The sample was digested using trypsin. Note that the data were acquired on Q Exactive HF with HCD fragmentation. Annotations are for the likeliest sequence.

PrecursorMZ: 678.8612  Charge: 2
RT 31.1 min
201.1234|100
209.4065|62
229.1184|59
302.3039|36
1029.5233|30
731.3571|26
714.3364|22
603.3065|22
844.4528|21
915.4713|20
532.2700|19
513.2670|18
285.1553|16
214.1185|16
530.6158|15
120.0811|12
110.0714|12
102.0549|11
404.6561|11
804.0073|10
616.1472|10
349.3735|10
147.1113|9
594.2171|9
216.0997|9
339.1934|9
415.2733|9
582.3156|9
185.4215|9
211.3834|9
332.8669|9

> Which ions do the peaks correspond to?
147.11 y1 +K, 532.27 y5, 603.31 y6 +A, 731.36 y7 +Q, 844.45 y8 +I, 915.47 y9 +A, 1029.52 y10 +N, 229.12 b2 +DI, 513.27 b5 +VNA, 714.34 y7-NH3, 201.12 a2, 214.12 int VN, 285.16 int VNA, 102.05 imm. E

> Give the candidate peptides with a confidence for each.
DIVNAIQAGAQEK - confident

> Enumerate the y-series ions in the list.
y1, y5, y6, y7, y8, y9 and y10.

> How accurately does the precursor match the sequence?
Expected m/z 678.8595; deviation +2.5 ppm.